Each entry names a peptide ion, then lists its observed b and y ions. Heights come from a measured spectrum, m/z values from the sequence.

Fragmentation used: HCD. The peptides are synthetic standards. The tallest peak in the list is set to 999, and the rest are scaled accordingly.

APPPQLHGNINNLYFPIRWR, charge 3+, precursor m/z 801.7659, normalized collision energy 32
169.097 353 b2
175.119 73 y1
266.150 73 b3
361.198 29 y2
727.436 44 y5
746.415 823 y11^2
803.436 29 y12^2
831.947 162 y13^2
900.476 250 y14^2
957.018 132 y15^2
1021.048 88 y16^2
1022.050 73 b18^2
1069.574 485 y17^2
1118.100 999 y18^2

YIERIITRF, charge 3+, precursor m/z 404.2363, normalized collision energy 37
166.086 999 y1
322.187 100 y2
403.256 200 y6^2
423.235 300 y3
467.777 566 y7^2
524.319 733 y8^2
536.319 333 y4
562.298 67 b4
649.403 300 y5

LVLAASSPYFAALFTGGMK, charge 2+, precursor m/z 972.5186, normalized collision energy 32
147.113 40 y1
213.160 839 b2
278.153 40 y2
326.244 470 b3
335.175 40 y3
392.196 180 y4
397.281 240 b4
468.318 100 b5
493.244 280 y5
555.350 30 b6
640.312 390 y6
642.382 20 b7
651.831 70 y12^2
695.347 20 y13^2
753.396 290 y7
824.433 310 y8
895.471 260 y9
1042.539 220 y10
1205.602 100 y11
1302.655 999 y12
1389.687 300 y13
1476.719 360 y14
1547.756 240 y15
1618.793 140 y16
1731.877 30 y17

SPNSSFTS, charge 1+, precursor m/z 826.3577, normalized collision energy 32
185.092 533 b2
207.098 155 y2
299.135 999 b3
386.167 877 b4
473.199 444 b5
620.267 244 b6
721.315 211 b7

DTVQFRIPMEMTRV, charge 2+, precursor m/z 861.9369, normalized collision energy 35
118.086 10 y1
217.082 220 b2
274.187 40 y2
316.150 90 b3
375.235 30 y3
432.209 20 y7^2
444.209 100 b4
479.261 20 b8^2
506.276 230 y4
566.802 30 y9^2
591.277 50 b5
609.303 40 b10^2
635.318 40 y5
640.336 50 y10^2
704.365 60 y11^2
747.378 200 b6
753.900 40 y12^2
766.359 30 y6
803.397 240 b13^2
804.423 999 y13^2
860.462 160 b7
863.411 629 y7
976.495 180 y8
1088.556 50 b9
1217.598 190 b10
1348.639 30 b11

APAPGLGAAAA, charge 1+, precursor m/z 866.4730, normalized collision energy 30
169.097 70 b2
240.134 50 b3
394.208 50 b5
507.293 200 b6
564.314 120 b7
627.346 999 y8
635.351 180 b8
698.383 70 y9
706.388 170 b9
777.425 120 b10
795.436 50 y10